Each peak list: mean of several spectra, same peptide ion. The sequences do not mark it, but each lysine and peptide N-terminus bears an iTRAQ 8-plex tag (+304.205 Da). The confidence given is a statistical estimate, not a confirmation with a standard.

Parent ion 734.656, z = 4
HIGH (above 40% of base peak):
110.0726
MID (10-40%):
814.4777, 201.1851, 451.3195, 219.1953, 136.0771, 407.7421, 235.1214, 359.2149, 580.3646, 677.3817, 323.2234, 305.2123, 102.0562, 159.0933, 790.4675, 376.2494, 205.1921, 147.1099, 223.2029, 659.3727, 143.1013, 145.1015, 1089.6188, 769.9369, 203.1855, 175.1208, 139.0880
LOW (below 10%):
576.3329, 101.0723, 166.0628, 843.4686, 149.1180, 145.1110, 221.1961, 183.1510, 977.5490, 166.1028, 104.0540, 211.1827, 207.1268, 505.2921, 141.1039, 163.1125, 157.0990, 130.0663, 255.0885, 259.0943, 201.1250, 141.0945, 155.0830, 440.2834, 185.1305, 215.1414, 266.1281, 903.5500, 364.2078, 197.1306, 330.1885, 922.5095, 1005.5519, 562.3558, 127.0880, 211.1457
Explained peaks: 451.32 [y1] | 580.36 [y2] | 359.21 [y3 2+] | 814.48 [y4] | 407.74 [y4 2+] | 376.25 [b1] | 505.29 [b2] | 576.33 [b3] | 677.38 [b4] | 790.47 [b5] | 903.55 [b6] | 1089.62 [b8] | 769.94 [b12 2+] | 843.47 [b13 2+] | 562.36 [y2-H2O] | 659.37 [b4-H2O] | 183.15 [int IP-CO] | 185.13 [int LA] | 197.13 [int TI-H2O] | 207.13 [int PH-CO] | 211.15 [int IP] | 215.14 [int TI] | 235.12 [int PH] | 266.13 [int HQ] | 101.07 [imm. Q] | 102.06 [imm. E] | 110.07 [imm. H] | 159.09 [imm. W] | 305.21 [whole tag]
Call: AEATILADIAHQFWHIPHEK (0.99)
Modifications: only the fixed ones
Elemental formula: C122[13C]14H207N35[15N]2O35
Explained intensity: 56%
Bonds covered: 13 of 19
From protein: Protein YdcF (ydcF, P34209)
Location: 97-116
Protein's organism: Escherichia coli
Stretches of unproven order: A7-D8, I9-Q12, W14-I16

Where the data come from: The sample was taken from Escherichia coli. The method of fragmentation was HCD.